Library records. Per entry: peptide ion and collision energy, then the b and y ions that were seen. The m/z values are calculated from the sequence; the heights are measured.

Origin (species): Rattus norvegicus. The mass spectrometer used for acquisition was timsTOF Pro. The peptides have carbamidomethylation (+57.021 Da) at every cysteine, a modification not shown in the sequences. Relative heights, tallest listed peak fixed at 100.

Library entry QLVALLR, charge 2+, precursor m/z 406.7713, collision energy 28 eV
288.203 25 y2
341.218 25 b3
401.287 33 y3
472.324 60 y4
571.393 100 y5
684.477 23 y6

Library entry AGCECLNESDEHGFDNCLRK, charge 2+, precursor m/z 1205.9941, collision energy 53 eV
690.372 100 y5
805.398 70 y6
934.339 28 b8
1009.488 52 y8
1021.371 64 b9
1146.547 69 y9
1402.500 73 b12

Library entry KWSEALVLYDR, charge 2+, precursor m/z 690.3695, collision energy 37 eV
315.182 100 b2
453.209 68 y3
531.256 89 b4
566.293 57 y4
602.293 13 b5
665.362 83 y5
715.377 41 b6
778.446 54 y6
814.446 80 b7
849.483 74 y7
978.525 40 y8
1065.557 96 y9
1205.620 43 b10
1251.637 98 y10

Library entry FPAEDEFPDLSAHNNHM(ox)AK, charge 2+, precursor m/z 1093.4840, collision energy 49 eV
445.208 32 b4
560.235 47 b5
689.278 100 b6
836.346 55 b7
938.426 45 y8
1025.458 41 y9
1048.426 64 b9
1138.542 27 y10
1248.542 44 b11
1350.622 51 y12

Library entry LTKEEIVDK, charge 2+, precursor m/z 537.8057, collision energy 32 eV
262.140 59 y2
472.277 41 b4
474.292 28 y4
601.319 27 b5
603.335 53 y5
714.403 24 b6
732.377 100 y6
813.472 40 b7
860.472 26 y7
928.499 52 b8
961.520 24 y8

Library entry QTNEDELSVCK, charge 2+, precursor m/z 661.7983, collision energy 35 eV
344.156 72 b3
473.199 76 b4
493.244 86 y4
606.328 80 y5
717.269 100 b6
735.371 67 y6
850.398 61 y7
917.385 30 b8
979.440 48 y8
1093.483 11 y9
1194.531 75 y10

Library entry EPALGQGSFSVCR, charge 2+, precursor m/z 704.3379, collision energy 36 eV
668.318 76 y5
740.357 17 b8
755.350 100 y6
812.372 67 y7
940.431 36 y8
997.452 82 y9
1110.536 32 y10
1181.573 80 y11

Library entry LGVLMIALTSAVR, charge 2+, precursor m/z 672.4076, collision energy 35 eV
270.181 36 b3
383.265 91 b4
627.390 100 b6
646.388 91 y6
698.427 26 b7
717.425 63 y7
961.550 80 y9
1074.634 74 y10
1173.702 27 y11